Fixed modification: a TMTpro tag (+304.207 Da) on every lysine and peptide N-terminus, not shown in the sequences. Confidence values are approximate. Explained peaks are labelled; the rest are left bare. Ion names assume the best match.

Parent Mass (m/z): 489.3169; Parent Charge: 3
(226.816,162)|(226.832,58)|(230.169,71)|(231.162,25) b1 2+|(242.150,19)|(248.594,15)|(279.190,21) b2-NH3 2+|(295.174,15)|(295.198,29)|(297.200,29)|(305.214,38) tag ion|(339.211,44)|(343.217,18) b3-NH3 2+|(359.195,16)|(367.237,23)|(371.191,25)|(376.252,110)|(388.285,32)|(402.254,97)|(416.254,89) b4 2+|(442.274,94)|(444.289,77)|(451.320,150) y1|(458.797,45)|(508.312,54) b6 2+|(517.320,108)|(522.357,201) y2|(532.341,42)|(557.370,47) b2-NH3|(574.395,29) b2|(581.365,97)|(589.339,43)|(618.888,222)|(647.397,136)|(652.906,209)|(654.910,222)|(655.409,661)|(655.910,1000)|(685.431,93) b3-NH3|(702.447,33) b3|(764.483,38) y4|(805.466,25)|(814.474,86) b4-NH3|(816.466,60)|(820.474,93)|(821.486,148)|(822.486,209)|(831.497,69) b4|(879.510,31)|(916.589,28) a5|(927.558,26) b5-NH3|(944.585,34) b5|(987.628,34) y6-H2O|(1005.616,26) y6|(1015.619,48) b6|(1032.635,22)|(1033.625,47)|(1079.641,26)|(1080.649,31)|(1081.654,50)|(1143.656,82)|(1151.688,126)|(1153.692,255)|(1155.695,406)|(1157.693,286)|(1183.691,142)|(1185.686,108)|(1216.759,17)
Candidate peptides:
  RLQELAK (high)
Modifications: only the fixed ones
Formula: C53[13C]14H118N14[15N]4O17
Explained intensity: 17%
Bond coverage: 6 of 6
Measured neutral mass: 1464.929 Da
Order taken from the database: none

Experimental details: Proteolysis was carried out with trypsin. Spectra from Orbitrap Fusion Lumos.